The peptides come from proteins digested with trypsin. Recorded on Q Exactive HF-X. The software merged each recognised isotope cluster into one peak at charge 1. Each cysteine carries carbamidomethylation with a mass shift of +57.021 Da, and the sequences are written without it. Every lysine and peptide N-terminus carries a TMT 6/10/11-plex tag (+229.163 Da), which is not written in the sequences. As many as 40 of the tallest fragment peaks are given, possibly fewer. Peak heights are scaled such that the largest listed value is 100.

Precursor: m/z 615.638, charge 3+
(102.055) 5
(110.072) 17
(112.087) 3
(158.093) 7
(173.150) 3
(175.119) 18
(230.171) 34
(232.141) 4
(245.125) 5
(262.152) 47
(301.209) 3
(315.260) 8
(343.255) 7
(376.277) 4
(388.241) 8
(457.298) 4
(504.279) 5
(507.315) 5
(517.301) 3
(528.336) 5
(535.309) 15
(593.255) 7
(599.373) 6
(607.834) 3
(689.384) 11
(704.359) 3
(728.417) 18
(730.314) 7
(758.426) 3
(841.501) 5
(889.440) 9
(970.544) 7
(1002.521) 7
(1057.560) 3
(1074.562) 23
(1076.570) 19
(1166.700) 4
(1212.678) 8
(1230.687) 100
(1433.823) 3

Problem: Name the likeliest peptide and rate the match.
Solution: ASFPGPSELHSEDSR [near certain]

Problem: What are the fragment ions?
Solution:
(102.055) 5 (imm(E))
(110.072) 17 (imm(H))
(112.087) 3 (imm(R-NH3))
(158.093) 7 (y1-NH3)
(173.150) 3 (n/a)
(175.119) 18 (y1)
(230.171) 34 (whole tag)
(232.141) 4 (n/a)
(245.125) 5 (y2-NH3)
(262.152) 47 (y2)
(301.209) 3 (b1)
(315.260) 8 (n/a)
(343.255) 7 (n/a)
(376.277) 4 (n/a)
(388.241) 8 (b2)
(457.298) 4 (n/a)
(504.279) 5 (n/a)
(507.315) 5 (a3)
(517.301) 3 (b3-H2O)
(528.336) 5 (n/a)
(535.309) 15 (b3)
(593.255) 7 (y5)
(599.373) 6 (n/a)
(607.834) 3 (n/a)
(689.384) 11 (b5)
(704.359) 3 (n/a)
(728.417) 18 (n/a)
(730.314) 7 (y6)
(758.426) 3 (n/a)
(841.501) 5 (n/a)
(889.440) 9 (n/a)
(970.544) 7 (n/a)
(1002.521) 7 (b8)
(1057.560) 3 (n/a)
(1074.562) 23 (n/a)
(1076.570) 19 (n/a)
(1166.700) 4 (n/a)
(1212.678) 8 (n/a)
(1230.687) 100 (n/a)
(1433.823) 3 (n/a)

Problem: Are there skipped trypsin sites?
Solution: No missed cleavages.

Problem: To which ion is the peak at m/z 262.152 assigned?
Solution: m/z 262.152 is due to y2, that is, the last 2 residues (SR), charge 1+.